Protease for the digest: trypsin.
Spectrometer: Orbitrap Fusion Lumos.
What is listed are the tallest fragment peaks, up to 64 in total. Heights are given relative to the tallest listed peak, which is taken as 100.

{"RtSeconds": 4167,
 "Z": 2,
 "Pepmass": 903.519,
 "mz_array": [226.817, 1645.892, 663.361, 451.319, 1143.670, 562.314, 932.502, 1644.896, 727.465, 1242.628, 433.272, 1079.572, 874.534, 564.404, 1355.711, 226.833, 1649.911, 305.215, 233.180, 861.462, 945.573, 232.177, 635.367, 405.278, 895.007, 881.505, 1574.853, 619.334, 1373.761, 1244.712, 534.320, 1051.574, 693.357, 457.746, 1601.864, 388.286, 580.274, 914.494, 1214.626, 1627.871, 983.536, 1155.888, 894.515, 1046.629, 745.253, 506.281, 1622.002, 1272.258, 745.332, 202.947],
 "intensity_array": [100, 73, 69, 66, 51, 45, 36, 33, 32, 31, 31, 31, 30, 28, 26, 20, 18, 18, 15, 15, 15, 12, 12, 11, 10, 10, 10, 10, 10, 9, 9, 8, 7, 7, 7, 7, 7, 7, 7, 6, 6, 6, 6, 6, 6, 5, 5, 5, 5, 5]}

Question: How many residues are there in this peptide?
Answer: Peptide length = 10 residues.

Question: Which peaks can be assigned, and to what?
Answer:
451.319 → y1
564.404 → y2
727.465 → y3
874.534 → y4
945.573 → y5
1143.670 → y7
1244.712 → y8
1373.761 → y9
433.272 → b1
562.314 → b2
663.361 → b3
861.462 → b5
932.502 → b6
1079.572 → b7
1242.628 → b8
1355.711 → b9
914.494 → b6-H2O
405.278 → a1
534.320 → a2
635.367 → a3
1051.574 → a7
894.515 → precursor-H2O 2+
895.007 → precursor-NH3 2+
580.274 → internal PTAFY
693.357 → internal PTAFYI
305.215 → cleaved tag

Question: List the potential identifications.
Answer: [TMTpro]-QETPTAFYIK[TMTpro], probability 0.99

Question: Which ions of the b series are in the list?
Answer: b1, b2, b3, b5, b6, b7, b8 and b9.

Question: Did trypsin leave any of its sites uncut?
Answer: No missed sites.